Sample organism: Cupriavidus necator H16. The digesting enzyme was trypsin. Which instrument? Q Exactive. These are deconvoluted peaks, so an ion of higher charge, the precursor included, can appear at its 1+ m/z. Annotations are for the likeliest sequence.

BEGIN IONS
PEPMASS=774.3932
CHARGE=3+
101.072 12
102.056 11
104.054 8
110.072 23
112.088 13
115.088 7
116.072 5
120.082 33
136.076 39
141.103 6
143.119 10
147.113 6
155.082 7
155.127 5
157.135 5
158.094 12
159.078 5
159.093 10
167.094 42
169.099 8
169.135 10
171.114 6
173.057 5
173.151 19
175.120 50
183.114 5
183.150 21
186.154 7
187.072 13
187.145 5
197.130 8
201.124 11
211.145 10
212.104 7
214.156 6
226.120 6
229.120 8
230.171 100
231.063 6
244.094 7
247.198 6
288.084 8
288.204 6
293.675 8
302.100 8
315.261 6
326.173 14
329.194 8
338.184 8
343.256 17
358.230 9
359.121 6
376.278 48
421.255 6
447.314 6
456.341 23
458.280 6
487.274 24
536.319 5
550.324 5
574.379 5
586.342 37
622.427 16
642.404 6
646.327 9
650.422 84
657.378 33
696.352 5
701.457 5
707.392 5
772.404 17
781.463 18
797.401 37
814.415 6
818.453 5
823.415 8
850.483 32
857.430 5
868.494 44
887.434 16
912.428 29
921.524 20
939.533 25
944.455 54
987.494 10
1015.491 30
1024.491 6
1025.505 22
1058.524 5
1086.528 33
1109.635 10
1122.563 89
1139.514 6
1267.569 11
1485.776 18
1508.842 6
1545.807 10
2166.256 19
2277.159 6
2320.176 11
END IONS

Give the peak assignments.
175.120 [y(1)]; 288.204 [y(2)]; 536.319 [y(4)]; 696.352 [y(5)]; 797.401 [y(6)]; 912.428 [y(7)]; 1025.505 [y(8)]; 1122.563 [y(9)]; 358.230 [b(1)]; 487.274 [b(2)]; 586.342 [b(3)]; 657.378 [b(4)]; 772.404 [b(5)]; 887.434 [b(6)]; 944.455 [b(7)]; 1015.491 [b(8)]; 1086.528 [b(9)]; 158.094 [y(1)-NH3]; 987.494 [a(8)]; 244.094 [internal-DGA]; 288.084 [internal-DDG]; 302.100 [internal-ADD]; 326.173 [internal-PLD]; 359.121 [internal-ADDG]; 101.072 [immonium Q]; 102.056 [immonium E]; 112.088 [immonium R-NH3]; 120.082 [immonium F]; 230.171 [intact tag]

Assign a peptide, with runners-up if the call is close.
* (+229.16)-QEVADDGAALPLDTC(+57.02)FTLR: 0.99

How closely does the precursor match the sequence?
The computed m/z is 774.3930; the error is therefore +0.2 ppm.

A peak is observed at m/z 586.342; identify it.
m/z 586.342 is b(3): the first 3 residues (QEV), charge 1+.

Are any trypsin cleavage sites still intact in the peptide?
It has none.